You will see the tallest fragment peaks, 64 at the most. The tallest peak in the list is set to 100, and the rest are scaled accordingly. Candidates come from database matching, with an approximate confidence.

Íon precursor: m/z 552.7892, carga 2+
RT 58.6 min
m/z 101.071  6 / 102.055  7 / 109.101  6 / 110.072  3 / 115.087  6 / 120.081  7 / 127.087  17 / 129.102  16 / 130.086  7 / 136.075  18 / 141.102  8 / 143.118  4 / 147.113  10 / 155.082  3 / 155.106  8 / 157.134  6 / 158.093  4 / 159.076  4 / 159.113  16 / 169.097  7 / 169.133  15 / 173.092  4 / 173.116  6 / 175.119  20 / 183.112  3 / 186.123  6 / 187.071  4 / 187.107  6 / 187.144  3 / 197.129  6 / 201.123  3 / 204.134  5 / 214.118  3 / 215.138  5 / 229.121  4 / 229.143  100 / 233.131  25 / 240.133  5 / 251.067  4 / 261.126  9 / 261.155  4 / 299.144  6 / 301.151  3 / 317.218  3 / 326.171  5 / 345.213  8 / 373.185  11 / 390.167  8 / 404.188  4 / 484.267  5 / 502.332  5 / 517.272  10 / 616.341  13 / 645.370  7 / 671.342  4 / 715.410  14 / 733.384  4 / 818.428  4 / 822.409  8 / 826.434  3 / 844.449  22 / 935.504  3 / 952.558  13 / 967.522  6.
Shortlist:
#1 M(ox)IEVVLNDR: 99%
Modified residues: oxidation on M1; Formula: C46H81N13O16S; Mass error: -0.6 ppm; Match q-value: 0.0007; Source protein: Ubiquitin-like domain-containing protein (D9Q98_001702, A0A9D4YZL6); Protein positions: 1-9; Precursor neutral mass: 1103.564 Da
Peak assignments:
imm(E)	102.055
y1-NH3	158.093
y1	175.119
b2-CH4SO	197.129
a2	233.131
b2	261.126
b3-CH4SO	326.171
b3	390.167
y3	404.188
y4	517.272
y5	616.341
y6	715.410
y7-H2O	826.434
y7	844.449

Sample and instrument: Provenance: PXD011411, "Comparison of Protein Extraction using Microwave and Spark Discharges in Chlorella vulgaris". organism=Chlorella vulgaris. Recorded for this sample: material: whole cells; treatment: spark discharge; extract: pellet; time: directly processed. Protease for the digest: trypsin. The fragmentation method was HCD, and the measurements were made on Q Exactive.